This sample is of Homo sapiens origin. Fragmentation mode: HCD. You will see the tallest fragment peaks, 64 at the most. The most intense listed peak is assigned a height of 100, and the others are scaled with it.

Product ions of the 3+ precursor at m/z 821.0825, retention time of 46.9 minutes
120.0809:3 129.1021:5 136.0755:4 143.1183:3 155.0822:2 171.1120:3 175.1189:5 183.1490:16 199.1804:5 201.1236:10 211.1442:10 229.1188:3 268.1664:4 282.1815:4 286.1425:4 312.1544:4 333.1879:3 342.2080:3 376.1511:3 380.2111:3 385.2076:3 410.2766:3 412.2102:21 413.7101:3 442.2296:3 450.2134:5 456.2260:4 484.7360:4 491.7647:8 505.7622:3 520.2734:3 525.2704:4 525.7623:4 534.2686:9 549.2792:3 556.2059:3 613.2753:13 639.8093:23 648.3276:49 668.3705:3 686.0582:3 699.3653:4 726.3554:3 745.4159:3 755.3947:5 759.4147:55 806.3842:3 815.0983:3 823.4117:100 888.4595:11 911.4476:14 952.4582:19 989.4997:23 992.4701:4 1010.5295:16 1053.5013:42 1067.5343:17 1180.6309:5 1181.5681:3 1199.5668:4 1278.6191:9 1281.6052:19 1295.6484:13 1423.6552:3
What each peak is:
175.1189  y1+
450.2134  y3+
613.2753  y4+
726.3554  y5+
823.4117  y6+
412.2102  y6++
952.4582  y7+
1053.5013  y8+
1281.6052  y10+
211.1442  b2+
282.1815  b3+
410.2766  b4+
911.4476  b8+
456.2260  b8++
505.7622  b9++
1067.5343  b10+
534.2686  b10++
1180.6309  b11+
1295.6484  b12+
648.3276  b12++
755.3947  b14++
549.2792  y4-CH4SO+
759.4147  y6-CH4SO+
806.3842  y6-NH3+
380.2111  y6-CH4SO++
888.4595  y7-CH4SO+
989.4997  y8-CH4SO+
525.2704  b10-H2O++
525.7623  b10-NH3++
1278.6191  b12-NH3+
639.8093  b12-NH3++
183.1490  a2+
143.1183  internal GI-CO
171.1120  internal GI
201.1236  internal ID-CO
229.1188  internal ID
286.1425  internal GID
385.2076  internal VGID
136.0755  imm(Y)
Interpretation: PLAKEEENVGIDITEPLYM[+15.9949]QR
Confidence in the match: near certain, 99%
Other possibilities: none
Mods: oxidation on M19; Molecular formula: C107H173N27O37S; Mass error: +2.0 ppm; Intensity explained: 85%; Bond coverage: 15 of 20; From protein: DNA replication licensing factor MCM4 (MCM4, P33991); Location: 176-196; Protein's organism: Homo sapiens; Neutral mass: 2460.226 Da; Residues the ladder does not order: P1-L2, E5-N8, M19-Q20